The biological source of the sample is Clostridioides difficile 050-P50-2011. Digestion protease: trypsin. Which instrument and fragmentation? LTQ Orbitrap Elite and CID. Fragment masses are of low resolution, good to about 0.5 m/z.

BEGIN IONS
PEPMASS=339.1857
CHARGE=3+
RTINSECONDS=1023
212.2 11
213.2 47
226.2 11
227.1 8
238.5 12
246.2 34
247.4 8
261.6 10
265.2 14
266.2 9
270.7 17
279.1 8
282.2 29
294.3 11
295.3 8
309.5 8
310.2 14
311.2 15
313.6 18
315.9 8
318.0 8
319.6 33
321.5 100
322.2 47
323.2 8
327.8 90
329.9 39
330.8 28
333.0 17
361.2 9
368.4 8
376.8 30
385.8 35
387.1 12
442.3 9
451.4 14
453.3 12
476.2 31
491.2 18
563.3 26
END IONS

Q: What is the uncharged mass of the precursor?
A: 1014.535 Da. Working: subtract the proton mass 1.00728 from the m/z, then multiply by 3.

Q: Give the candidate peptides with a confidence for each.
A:
#1 NKPLSDDVK	very strong

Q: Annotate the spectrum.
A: 246.2 (y2); 361.2 (y3); 476.2 (y4); 563.3 (y5); 282.2 (y5++); 387.1 (y7++); 451.4 (y8++); 453.3 (b4); 270.7 (b5++); 385.8 (b7++); 226.2 (b2-NH3)

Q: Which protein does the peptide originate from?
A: ATP-dependent zinc metalloprotease FtsH (ftsH, A0A9P3YRT0), residues 348 to 356 (not unique: other genes encoding it, 2).